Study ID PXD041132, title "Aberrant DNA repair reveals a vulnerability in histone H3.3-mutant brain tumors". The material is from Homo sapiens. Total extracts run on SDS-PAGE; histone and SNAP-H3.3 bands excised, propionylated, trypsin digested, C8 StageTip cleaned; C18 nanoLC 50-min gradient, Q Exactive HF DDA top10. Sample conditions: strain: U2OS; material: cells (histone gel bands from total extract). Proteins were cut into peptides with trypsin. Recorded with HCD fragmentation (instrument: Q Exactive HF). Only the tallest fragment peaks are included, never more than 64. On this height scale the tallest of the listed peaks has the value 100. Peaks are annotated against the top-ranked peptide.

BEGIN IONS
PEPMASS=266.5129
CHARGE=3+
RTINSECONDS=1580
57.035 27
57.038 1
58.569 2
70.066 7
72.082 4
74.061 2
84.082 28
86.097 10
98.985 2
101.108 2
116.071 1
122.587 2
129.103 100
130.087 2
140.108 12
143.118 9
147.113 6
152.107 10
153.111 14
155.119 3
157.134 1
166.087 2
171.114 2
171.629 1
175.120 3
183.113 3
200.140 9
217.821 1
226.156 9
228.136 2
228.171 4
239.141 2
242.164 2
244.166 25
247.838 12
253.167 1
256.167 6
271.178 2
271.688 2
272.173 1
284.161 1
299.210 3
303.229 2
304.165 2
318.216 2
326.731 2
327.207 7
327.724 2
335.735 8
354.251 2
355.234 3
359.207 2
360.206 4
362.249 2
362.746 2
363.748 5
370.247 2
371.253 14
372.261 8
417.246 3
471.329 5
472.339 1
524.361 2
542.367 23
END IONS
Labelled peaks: 147.113 [y1 +K]; 74.061 [y1²⁺]; 244.166 [y2 +P]; 122.587 [y2²⁺]; 372.261 [y3 +K]; 471.329 [y4 +V]; 226.156 [b2 +PK]; 327.207 [b3 +T]; 129.103 [y1-H2O]; 130.087 [y1-NH3]; 354.251 [y3-H2O]; 355.234 [y3-NH3]; 299.210 [a3]; 70.066 [imm. P]; 72.082 [imm. V]; 84.082 [imm. K-NH3]; 101.108 [imm. K]
Potential peptides: {"PKTVKPK": "tentative, 60%"}